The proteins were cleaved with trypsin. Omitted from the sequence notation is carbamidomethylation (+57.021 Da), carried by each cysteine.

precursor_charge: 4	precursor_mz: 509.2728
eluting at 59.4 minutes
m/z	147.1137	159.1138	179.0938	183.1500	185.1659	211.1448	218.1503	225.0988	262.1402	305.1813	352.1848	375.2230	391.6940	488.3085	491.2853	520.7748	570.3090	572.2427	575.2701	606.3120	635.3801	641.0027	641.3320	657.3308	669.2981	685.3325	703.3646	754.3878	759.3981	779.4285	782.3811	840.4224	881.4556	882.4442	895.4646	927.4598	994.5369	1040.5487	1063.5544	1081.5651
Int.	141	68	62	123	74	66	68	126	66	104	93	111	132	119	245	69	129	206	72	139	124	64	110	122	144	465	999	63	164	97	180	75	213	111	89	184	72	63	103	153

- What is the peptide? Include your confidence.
  #1 LGGDRGEPIVISHPDSVSAK (0.99)

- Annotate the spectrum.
  - y1, 147.1137
- internal PI-CO, 183.1500
- internal PI, 211.1448
- y2, 218.1503
- internal SH, 225.0988
- y3, 305.1813
- y7++, 352.1848
- b8++, 391.6940
- y5, 491.2853
- y10++, 520.7748
- y11++, 570.3090
- y6, 606.3120
- y19+++, 641.0027
- y19+++ isotope, 641.3320
- a7, 657.3308
- b7, 685.3325
- y7, 703.3646
- a8, 754.3878
- y15-H2O++, 759.3981
- b8, 782.3811
- y8, 840.4224
- b9, 895.4646
- y9, 927.4598
- b10, 994.5369
- y10, 1040.5487

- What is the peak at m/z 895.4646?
  The ion b9 gives the peak at m/z 895.4646; it corresponds to the first 9 residues (LGGDRGEPI), charge 1+.

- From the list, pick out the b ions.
  b7, b8, b9 and b10.

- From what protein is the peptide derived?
  Iron-sulfur cluster carrier protein (EGM89_03630, A0AB74KMF1, Helicobacter pylori), residues 357 to 376; number of other genes with the same peptide: 4.